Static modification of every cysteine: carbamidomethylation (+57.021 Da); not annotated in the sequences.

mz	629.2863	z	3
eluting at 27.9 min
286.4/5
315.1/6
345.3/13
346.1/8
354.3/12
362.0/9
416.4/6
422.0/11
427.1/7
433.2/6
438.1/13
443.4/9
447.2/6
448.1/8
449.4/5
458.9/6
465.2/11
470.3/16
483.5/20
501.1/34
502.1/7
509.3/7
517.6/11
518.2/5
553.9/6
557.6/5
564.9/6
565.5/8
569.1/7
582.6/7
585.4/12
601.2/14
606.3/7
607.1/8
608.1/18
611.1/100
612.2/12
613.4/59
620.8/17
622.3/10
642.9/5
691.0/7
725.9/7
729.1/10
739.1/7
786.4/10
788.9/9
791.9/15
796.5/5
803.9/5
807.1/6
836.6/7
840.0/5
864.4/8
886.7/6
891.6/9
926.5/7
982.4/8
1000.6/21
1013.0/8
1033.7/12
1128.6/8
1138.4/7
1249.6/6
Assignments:
1033.7,y9
517.6,y9²⁺
622.3,y11²⁺ +PI
1000.6,b9
501.1,b9²⁺
613.4,y11-H2O²⁺
982.4,b9-H2O
565.5,b10-H2O²⁺ or y10-NH3²⁺
Suggested sequence: TLGQENPIFM[+15.9949]M[+15.9949]SDSGAR (prob. 0.90)
Formula: C77H124N22O29S2; Calculated monoisotopic mass: 1884.8346 Da; Precursor mass error: +1.3 ppm; Bond coverage: 3 of 16; Protein: DNA-directed RNA polymerase subunit beta' (rpoC, A0A2T5IJC0); Residues: 719-735; Protein's organism: Trichococcus patagoniensis; Stretches of unproven order: T1-N6, P7-I8, M10-R17

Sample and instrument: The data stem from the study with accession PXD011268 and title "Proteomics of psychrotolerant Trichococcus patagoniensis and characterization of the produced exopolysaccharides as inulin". The material is from Trichococcus patagoniensis. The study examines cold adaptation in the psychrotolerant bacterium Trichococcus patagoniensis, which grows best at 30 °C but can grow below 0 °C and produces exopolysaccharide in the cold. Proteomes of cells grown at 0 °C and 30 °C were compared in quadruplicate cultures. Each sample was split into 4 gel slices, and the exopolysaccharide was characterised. The protein sample was treated with trypsin for digestion. Fragmentation: CID; instrument: LTQ Orbitrap. Fragment masses are of low resolution, good to about 0.5 m/z.